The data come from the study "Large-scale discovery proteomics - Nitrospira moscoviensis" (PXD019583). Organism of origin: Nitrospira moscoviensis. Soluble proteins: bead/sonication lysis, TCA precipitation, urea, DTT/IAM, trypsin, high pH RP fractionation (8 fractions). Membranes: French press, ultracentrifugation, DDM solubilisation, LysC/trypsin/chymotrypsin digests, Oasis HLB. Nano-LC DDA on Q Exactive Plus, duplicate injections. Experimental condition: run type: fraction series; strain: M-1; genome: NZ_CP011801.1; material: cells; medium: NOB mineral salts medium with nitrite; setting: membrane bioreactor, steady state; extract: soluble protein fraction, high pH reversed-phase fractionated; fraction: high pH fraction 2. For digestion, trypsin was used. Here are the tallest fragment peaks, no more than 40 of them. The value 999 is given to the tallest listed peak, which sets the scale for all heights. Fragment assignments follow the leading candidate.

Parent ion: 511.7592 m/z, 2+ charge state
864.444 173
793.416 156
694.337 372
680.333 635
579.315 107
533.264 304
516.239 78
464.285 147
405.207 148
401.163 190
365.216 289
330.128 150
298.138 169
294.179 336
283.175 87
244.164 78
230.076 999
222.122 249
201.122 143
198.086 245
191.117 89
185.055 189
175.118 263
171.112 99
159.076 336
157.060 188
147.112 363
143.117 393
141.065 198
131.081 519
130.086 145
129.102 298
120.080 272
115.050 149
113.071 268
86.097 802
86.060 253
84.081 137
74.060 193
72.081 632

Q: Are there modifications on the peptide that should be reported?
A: The answer is no.

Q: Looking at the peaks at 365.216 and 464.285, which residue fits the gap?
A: Peak-to-peak difference 99.069; matches valine (V), residue mass 99.068.

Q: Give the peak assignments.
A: 147.112 [y1], 294.179 [y2], 365.216 [y3], 464.285 [y4], 579.315 [y5], 694.337 [y6], 864.444 [y8], 159.076 [b2], 129.102 [y1-18], 130.086 [y1-17], 141.065 [b2-18], 198.086 [b3-18], 131.081 [a2], 143.117 [internal-GI-28], 171.112 [internal-GI], 330.128 [internal-DDV], 401.163 [internal-GIDD], 72.081 [V immonium], 74.060 [T immonium], 84.081 [K-17 immonium], 86.097 [L/I immonium], 120.080 [F immonium]

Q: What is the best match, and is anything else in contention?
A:
  GTGIDDVAFK - 0.99

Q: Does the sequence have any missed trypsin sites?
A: No site was missed.

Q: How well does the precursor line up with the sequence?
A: Theoretical m/z 511.7613; mass error -4.1 ppm.

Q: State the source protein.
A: Nicotinate-nucleotide--dimethylbenzimidazole phosphoribosyltransferase (cobT, A0A0K2GBR3), residues 203 to 212.

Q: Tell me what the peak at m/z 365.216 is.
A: The signal at m/z 365.216 corresponds to y3, namely the last 3 residues (AFK), charge 1+.